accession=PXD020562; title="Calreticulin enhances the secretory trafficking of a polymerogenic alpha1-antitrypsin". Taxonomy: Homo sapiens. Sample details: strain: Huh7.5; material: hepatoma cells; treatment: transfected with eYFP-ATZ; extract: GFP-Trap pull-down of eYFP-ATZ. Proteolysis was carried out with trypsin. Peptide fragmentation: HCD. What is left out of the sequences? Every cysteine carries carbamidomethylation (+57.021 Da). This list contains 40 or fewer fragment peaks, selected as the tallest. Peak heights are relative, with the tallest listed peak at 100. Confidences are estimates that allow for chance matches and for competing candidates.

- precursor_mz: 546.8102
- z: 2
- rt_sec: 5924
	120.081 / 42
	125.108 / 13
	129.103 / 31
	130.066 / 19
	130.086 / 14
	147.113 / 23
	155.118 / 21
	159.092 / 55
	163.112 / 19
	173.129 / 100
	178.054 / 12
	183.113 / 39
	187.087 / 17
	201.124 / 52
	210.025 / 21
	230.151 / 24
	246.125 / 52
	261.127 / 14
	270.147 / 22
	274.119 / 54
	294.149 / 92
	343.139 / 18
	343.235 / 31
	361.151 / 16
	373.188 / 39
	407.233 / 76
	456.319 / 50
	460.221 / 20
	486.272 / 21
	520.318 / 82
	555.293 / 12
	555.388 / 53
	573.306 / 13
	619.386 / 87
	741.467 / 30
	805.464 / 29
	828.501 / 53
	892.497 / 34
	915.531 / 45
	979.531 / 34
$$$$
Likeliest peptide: LSSWVLLM(+15.99)K (confidence 0.99)
PTMs: oxidation on M8
Calculated monoisotopic mass: 1091.6049 Da
Precursor error: +0.9 ppm
Matched intensity: 89%
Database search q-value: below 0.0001
Protein's organism: Homo sapiens
Measured neutral mass: 1091.606 Da
Peak labels:
y1-H2O 129.103
y1-NH3 130.086
y1 147.113
W immonium 159.092
a2 173.129
b2-H2O 183.113
b2 201.124
y2-CH4SO 230.151
int(SW-CO) 246.125
int(LM(+15.99)) 261.127
b3-H2O 270.147
int(SW) 274.119
y2 294.149
int(SSW-H2O) 343.139
y3-CH4SO 343.235
int(SSW) 361.151
int(SWV) 373.188
y3 407.233
y4-CH4SO 456.319
int(SSWV) 460.221
int(SWVL) 486.272
y4 520.318
b5-H2O 555.293
y5-CH4SO 555.388
b5 573.306
y5 619.386
y6-CH4SO 741.467
y6 805.464
y7-CH4SO 828.501
y7 892.497
y8-CH4SO 915.531
y8 979.531